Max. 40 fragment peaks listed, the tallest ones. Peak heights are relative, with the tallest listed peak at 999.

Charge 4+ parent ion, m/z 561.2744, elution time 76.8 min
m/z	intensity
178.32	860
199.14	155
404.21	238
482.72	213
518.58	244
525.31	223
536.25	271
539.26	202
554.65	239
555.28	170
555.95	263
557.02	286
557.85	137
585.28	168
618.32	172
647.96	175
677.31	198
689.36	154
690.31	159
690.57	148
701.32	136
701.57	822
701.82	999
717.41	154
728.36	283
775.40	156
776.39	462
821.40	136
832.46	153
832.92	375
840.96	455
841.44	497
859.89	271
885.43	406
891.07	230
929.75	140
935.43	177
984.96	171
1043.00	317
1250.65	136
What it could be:
1. KELHDWIDDSNLSAQDISR	secure, 99%
Modified residues: none
Elemental formula: C95H148N28O35
Monoisotopic mass: 2241.0662 Da
Error: +1.0 ppm
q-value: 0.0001
Precursor neutral mass: 2241.068 Da
Residues the ladder does not order: K1-E2, L3-H4, D5-D9, S10-N11, D16-S18
Interpreted peaks: 518.58 -> b13+++ | 525.31 -> c4 | 557.02 -> precursor-NH3++++ | 585.28 -> c9++ | 618.32 -> y5 | 677.31 -> b11++ | 689.36 -> y6 | 776.39 -> y7 | 821.40 -> c14++ | 859.89 -> z15++ | 885.43 -> c15++ | 984.96 -> z17++ | 1043.00 -> c18++

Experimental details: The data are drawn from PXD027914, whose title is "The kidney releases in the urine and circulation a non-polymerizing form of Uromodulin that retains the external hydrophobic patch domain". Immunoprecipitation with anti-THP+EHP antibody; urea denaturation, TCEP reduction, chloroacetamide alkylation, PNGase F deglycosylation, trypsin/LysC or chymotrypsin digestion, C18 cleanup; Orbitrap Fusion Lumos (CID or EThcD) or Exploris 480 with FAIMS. Sample details: organism: Homo sapiens; method: Orbitrap Fusion Lumos, trypsin digest, EThcD. Protein cleavage by trypsin. Tandem mass spectra were obtained by EThcD.